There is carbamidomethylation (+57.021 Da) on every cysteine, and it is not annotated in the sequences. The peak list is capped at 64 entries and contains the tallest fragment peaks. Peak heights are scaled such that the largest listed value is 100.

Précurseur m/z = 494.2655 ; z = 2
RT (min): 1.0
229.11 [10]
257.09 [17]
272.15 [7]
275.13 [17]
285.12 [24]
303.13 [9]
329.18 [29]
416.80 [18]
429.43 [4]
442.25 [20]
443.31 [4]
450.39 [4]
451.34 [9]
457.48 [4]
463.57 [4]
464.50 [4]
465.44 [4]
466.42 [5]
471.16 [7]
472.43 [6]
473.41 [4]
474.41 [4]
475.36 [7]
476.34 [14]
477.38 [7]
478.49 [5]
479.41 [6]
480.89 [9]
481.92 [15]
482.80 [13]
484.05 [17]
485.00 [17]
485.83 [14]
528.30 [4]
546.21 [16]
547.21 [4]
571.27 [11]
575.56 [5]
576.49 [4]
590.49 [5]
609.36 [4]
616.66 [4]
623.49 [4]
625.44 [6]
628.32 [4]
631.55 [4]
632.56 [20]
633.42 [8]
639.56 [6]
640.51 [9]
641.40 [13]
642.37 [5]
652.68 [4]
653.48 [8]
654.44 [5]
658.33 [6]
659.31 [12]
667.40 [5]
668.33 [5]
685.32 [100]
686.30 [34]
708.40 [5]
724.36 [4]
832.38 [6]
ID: [+42.0106]-LFNELGPR, probability 80%
Measured neutral mass: 986.516 Da
Annotation:
y2: 272.15
a2: 275.13
b2-H2O: 285.12
b2: 303.13
y3: 329.18
y7²⁺: 416.80
y4: 442.25
y4 M+1: 443.31
b4-H2O: 528.30
b4: 546.21
b4 M+1: 547.21
y5: 571.27
b5: 659.31
y6-H2O: 667.40
y6-NH3: 668.33
y6: 685.32
y6 M+1: 686.30
y7: 832.38

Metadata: The protease used was trypsin. Acquisition was done on LTQ Orbitrap Velos. Fragments were measured at unit resolution, so match them within 0.5 m/z.